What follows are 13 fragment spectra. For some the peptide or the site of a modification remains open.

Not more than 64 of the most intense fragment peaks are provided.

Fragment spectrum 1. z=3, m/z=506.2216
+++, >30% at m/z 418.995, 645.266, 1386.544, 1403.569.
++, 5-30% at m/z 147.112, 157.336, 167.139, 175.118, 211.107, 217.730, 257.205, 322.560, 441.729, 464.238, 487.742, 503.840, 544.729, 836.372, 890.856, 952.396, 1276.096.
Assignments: [(147.112, "y1 +K"), (464.238, "y4 +TSE"), (836.372, "y8"), (544.729, "y10++ +HD"), (645.266, "y12++ +SN"), (1403.569, "y13 +N"), (1386.544, "y13-NH3"), (211.107, "b2-NH3")]
Shortlist:
- LNSNHDGADETSEK: good
Mods: none
Chemical formula: C59H93N19O28
Specificity: one end was not made by the enzyme
Order not shown by the fragments: S3-N4, H5-D6, G7-E10, T11-E13

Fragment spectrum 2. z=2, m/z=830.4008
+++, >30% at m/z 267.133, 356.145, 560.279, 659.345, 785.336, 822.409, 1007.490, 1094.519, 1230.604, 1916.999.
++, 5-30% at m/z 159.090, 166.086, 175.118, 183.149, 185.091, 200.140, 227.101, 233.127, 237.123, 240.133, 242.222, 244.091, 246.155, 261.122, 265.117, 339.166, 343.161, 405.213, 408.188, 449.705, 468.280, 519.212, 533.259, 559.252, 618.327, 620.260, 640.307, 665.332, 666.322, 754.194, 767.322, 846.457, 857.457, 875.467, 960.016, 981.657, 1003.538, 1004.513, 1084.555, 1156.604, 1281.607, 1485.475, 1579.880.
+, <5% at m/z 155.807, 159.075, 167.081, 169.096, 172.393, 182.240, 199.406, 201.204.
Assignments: [(166.086, "y1 +F"), (267.133, "y2 +T"), (785.336, "y6"), (665.332, "b5"), (875.467, "b7 +PI"), (1230.604, "b10 +PEE"), (767.322, "y6-H2O"), (240.133, "b2-H2O"), (857.457, "b7-H2O"), (356.145, "int. PEE"), (519.212, "int. PEEY"), (618.327, "int. PYFPI"), (620.260, "int. PEEYT")]
Shortlist:
- EKPYFPIPEEYTF: good
Mods: none
Chemical formula: C82H110N14O23
Specificity: one end was not made by the enzyme
Order not shown by the fragments: E1-F5, P6-I7, P8-E10

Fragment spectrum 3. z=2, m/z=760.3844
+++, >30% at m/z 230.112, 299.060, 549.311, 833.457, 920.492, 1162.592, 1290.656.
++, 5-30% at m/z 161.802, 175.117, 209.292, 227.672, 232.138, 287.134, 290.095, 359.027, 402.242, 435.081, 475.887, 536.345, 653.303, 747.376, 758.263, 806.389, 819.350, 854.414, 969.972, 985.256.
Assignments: [(175.117, "y1 +R"), (232.138, "y2 +G"), (402.242, "y4 +GL"), (549.311, "y5 +F"), (833.457, "y8 +GQV"), (920.492, "y9 +S"), (1162.592, "y11 +NQ"), (1290.656, "y13 +GA"), (230.112, "b2 +TQ"), (287.134, "b3 +G")]
Shortlist:
- TQGANQSGQVFGLGR: firm
Mods: none
Chemical formula: C63H102N22O22
Specificity: one end was not made by the enzyme
Order not shown by the fragments: T1-Q2, N5-Q6, G8-V10, G12-L13

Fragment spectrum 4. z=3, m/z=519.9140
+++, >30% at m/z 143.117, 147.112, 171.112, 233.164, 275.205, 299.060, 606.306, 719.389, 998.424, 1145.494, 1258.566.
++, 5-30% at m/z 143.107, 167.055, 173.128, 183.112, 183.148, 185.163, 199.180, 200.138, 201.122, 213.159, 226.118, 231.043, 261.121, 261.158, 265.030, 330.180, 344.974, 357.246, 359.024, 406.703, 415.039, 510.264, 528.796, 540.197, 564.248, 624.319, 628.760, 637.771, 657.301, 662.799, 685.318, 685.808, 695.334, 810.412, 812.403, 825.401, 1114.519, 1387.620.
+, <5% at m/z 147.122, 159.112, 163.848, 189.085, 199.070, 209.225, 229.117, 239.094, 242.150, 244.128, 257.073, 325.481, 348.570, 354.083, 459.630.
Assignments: [(147.112, "y1 +K"), (275.205, "y2 +K"), (606.306, "y5 +SED"), (719.389, "y6 +L"), (637.771, "y8++ +FC(gsh)"), (1387.620, "y9 +L"), (171.112, "b2 +AV"), (628.760, "y8-H2O++"), (685.808, "y9-NH3++"), (143.117, "a2")]
Shortlist:
- AVLFC(gsh)LSEDKK: good
Mods: glutathionylation on C5
Chemical formula: C66H108N16O23S2
Order not shown by the fragments: A1-V2, F4-C5, S7-D9

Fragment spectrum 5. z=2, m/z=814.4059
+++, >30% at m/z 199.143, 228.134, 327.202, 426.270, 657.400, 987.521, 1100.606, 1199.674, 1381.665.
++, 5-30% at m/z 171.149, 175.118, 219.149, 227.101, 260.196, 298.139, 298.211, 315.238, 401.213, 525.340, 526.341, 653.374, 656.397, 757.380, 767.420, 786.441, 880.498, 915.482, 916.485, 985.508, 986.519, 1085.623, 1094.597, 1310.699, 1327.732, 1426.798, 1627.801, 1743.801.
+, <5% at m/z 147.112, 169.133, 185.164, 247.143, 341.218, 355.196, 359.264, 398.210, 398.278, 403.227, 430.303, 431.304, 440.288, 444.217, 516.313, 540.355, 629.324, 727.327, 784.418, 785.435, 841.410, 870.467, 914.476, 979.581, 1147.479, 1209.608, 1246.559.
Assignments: [(175.118, "y1 +R"), (403.227, "y3 +LD"), (516.313, "y4 +I"), (653.374, "y5 +H"), (767.420, "y6 +N"), (880.498, "y7 +L"), (979.581, "y8 +V"), (1094.597, "y9 +D"), (1209.608, "y10 +D"), (1381.665, "y12 +GD"), (247.143, "b2 +FV"), (219.149, "a2"), (1627.801, "prec")]
Shortlist:
- FVGDDDVLNHILDR: good
Mods: none
Chemical formula: C71H110N20O24
Specificity: one end was not made by the enzyme
Order not shown by the fragments: F1-V2, G3-D4, L12-D13

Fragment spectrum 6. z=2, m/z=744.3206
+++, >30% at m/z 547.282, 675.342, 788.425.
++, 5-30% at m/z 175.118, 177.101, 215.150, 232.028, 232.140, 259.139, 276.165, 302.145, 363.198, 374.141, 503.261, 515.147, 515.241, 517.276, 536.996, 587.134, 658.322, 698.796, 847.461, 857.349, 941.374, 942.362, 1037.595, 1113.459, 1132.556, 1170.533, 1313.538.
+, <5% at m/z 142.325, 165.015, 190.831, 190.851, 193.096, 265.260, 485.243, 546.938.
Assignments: [(175.118, "y1 +R"), (276.165, "y2 +T"), (363.198, "y3 +S"), (547.282, "y5 +PS"), (675.342, "y6 +Q"), (788.425, "y7 +I"), (587.134, "b5"), (941.374, "b8 +IIQ"), (1313.538, "b12"), (259.139, "y2-NH3"), (658.322, "y6-NH3"), (177.101, "a2")]
Shortlist:
- GFVDDIIQPSSTR + an iron(III) ion in place of three protons (+52.911 Da) (site open): good

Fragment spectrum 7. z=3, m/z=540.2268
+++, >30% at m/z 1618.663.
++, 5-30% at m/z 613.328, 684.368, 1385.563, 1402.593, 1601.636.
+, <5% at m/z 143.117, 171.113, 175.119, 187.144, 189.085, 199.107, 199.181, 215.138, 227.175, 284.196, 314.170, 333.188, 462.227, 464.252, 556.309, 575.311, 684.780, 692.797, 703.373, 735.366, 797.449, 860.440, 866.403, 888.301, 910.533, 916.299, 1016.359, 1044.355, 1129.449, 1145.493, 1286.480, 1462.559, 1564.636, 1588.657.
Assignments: [(175.119, "y1 +R"), (333.188, "y3 +SA"), (462.227, "y4 +E"), (575.311, "y5 +L"), (703.373, "y6 +Q"), (1145.493, "y9 +FQE(ca)"), (1402.593, "y11 +QE"), (916.299, "b7"), (1044.355, "b8 +Q"), (1286.480, "b10 +LE"), (1385.563, "y11-NH3"), (692.797, "y11-H2O++"), (189.085, "a2"), (888.301, "a7"), (1016.359, "a8"), (1618.663, "prec")]
Shortlist:
- SEQEFQEQLESAR + a calcium ion in place of two protons (+37.947 Da) (site open): good

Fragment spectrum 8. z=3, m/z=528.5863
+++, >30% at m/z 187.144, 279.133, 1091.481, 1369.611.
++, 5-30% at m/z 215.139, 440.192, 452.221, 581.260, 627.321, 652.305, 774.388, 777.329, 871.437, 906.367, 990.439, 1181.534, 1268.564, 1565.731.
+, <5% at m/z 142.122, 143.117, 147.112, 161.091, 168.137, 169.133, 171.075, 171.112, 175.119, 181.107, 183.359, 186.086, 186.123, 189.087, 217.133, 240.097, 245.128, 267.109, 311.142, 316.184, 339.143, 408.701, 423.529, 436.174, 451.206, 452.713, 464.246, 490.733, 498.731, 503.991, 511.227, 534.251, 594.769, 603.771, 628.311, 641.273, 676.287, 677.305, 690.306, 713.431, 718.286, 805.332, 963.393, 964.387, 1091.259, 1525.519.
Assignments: [(279.133, "y2 +PY"), (464.246, "y4 +GK"), (534.251, "y9++"), (1181.534, "y11 +GG"), (1268.564, "y12 +S"), (423.529, "y12+++"), (1369.611, "y13 +T"), (215.139, "b2 +TL"), (316.184, "b3 +T"), (187.144, "a2"), (161.091, "int. TS-CO"), (171.075, "int. TS-H2O"), (186.123, "int. GK"), (189.087, "int. TS"), (267.109, "int. EH"), (339.143, "int. SGGH"), (452.221, "int. HEGK")]
Shortlist:
- TLTSGGHAEHEGKPY: tentative

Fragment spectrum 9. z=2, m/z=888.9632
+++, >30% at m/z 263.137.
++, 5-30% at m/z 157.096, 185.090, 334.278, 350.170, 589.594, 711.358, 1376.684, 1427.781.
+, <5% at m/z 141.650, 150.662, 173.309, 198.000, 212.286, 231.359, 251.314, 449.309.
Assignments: [(263.137, "y2 +PF"), (350.170, "y3 +S"), (157.096, "b2 +VG"), (1427.781, "b14"), (711.358, "b8-H2O"), (185.090, "int. SP")]
Shortlist:
- VGASEATLLNMLNISPF: tentative

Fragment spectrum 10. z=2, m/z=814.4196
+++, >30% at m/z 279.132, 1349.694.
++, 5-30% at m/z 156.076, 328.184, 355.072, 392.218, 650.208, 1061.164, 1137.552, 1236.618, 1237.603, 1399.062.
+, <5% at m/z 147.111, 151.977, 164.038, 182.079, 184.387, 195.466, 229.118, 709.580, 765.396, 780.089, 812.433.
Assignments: [(182.079, "y1 +Y"), (279.132, "y2 +P"), (392.218, "y3 +L"), (1137.552, "b11"), (1236.618, "b12 +V"), (1349.694, "b13 +L")]
Shortlist:
- KVFTNSASSNTVLPY: good
Mods: none
Chemical formula: C73H114N18O24
Specificity: one end was not made by the enzyme
Order not shown by the fragments: K1-T11

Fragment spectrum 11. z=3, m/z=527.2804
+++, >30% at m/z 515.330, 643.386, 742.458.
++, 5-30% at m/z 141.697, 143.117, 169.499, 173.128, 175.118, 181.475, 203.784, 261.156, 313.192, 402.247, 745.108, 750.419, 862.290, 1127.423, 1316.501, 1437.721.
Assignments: [(175.118, "y1 +R"), (402.247, "y3 +VQ"), (515.330, "y4 +L"), (643.386, "y5 +Q"), (742.458, "y6 +V")]
Shortlist:
- FM(ox)NTQSIVQLVQR: good
Mods: oxidation on M2
Chemical formula: C68H114N20O21S
Specificity: one end was not made by the enzyme
Order not shown by the fragments: F1-I7, V11-Q12

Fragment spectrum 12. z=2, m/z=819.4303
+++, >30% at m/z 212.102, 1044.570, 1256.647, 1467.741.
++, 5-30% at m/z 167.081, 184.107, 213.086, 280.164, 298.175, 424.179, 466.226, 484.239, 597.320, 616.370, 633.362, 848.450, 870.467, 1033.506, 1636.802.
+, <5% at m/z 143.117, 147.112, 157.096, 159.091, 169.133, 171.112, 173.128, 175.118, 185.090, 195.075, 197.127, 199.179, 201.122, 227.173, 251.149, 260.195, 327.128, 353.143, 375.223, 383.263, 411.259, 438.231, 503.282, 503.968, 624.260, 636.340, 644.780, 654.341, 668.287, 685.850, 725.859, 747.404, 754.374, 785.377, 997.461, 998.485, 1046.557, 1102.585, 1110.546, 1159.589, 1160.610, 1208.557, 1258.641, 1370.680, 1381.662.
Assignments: [(147.112, "y1 +K"), (260.195, "y2 +I"), (375.223, "y3 +D"), (503.282, "y4 +Q"), (616.370, "y5 +L"), (747.404, "y6 +M"), (848.450, "y7 +T"), (1044.570, "y9 +PV"), (1159.589, "y10 +D"), (1256.647, "y11 +P"), (1370.680, "y12 +N"), (685.850, "y12++"), (1467.741, "y13 +P"), (171.112, "b2 +AV"), (725.859, "y13-NH3++"), (143.117, "a2"), (169.133, "int. VP-CO"), (173.128, "int. VT-CO"), (184.107, "int. PN-CO"), (185.090, "int. PD-CO"), (197.127, "int. VP"), (201.122, "int. VT"), (212.102, "int. PN"), (213.086, "int. PD"), (280.164, "int. PVT-H2O"), (298.175, "int. PVT"), (327.128, "int. NPD"), (424.179, "int. PNPD")]
Shortlist:
- AVPNPDPVTMLQDIK: firm
Mods: none
Chemical formula: C72H120N18O23S
Specificity: one end was not made by the enzyme
Order not shown by the fragments: A1-V2, P7-V8

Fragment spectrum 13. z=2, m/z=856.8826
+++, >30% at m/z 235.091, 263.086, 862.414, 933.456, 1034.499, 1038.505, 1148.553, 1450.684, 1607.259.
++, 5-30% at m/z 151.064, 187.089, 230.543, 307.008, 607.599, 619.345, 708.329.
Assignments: [(619.345, "y6"), (862.414, "y8 +NE"), (933.456, "y9 +A"), (1034.499, "y10 +T"), (1148.553, "y11 +N"), (1450.684, "y14 +SSQ"), (263.086, "b2 +MM"), (235.091, "a2")]
Shortlist:
- MMSSQNTANESSNALK: good
Mods: none
Chemical formula: C66H113N21O28S2
Specificity: one end was not made by the enzyme
Order not shown by the fragments: S3-Q5, N9-E10, S11-K16

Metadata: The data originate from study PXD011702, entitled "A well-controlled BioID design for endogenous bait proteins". The origin of the sample is Homo sapiens. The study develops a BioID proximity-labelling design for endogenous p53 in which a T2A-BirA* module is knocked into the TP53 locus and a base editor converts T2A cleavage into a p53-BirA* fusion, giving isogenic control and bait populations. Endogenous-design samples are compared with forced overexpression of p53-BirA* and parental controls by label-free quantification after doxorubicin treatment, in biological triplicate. Digestion of the proteins employed trypsin. Data were collected on Q Exactive. Multiply charged fragments may be listed at their singly charged m/z, since the data were charge-deconvoluted.